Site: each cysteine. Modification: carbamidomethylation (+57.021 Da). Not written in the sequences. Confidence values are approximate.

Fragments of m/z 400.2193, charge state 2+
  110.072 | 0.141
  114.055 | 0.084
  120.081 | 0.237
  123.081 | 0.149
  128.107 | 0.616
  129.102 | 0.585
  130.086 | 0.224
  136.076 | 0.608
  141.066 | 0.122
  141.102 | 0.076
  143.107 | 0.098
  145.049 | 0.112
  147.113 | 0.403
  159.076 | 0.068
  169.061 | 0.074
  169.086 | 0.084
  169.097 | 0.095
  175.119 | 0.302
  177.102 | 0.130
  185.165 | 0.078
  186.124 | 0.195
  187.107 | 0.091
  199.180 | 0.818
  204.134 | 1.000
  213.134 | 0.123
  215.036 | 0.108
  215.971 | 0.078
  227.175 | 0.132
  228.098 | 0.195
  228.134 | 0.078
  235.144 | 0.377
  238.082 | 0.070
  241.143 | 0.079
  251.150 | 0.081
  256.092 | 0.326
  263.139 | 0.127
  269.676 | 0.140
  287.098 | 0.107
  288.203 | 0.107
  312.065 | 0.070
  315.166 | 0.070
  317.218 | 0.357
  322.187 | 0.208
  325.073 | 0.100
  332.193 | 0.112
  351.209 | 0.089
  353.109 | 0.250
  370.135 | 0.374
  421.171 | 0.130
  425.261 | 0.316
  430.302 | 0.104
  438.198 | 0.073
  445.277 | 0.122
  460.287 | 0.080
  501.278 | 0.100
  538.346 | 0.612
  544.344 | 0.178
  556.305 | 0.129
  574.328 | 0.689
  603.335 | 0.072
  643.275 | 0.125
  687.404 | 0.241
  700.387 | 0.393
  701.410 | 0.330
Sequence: (+26.02)-DNNLLGK
How sure: 85%
Other contenders: none of these (15%)
Modified residues: an acetaldehyde adduct on the N-terminus; Precursor error: +0.6 ppm; Precursor neutral mass: 798.424 Da; Residues the ladder does not order: D1-N2
Interpreted peaks: 114.055 -> a1; 129.102 -> y1-H2O; 130.086 -> y1-NH3; 147.113 -> y1; 186.124 -> y2-H2O; 187.107 -> y2-NH3; 204.134 -> y2; 228.098 -> a2; 238.082 -> b2-H2O; 256.092 -> b2; 317.218 -> y3; 353.109 -> b3-NH3; 370.135 -> b3; 430.302 -> y4; 544.344 -> y5

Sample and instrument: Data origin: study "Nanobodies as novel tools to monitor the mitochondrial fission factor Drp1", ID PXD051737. The sample under study is from Homo sapiens. Conditions of this sample: strain: U2OS; material: cell lysate pull-down (bound fraction); extract: nanotrap immunoprecipitation. The protease used was trypsin. The mass spectrometer was Q Exactive HF. Fragment peaks have been charge-reduced to 1+ wherever their charge could be determined.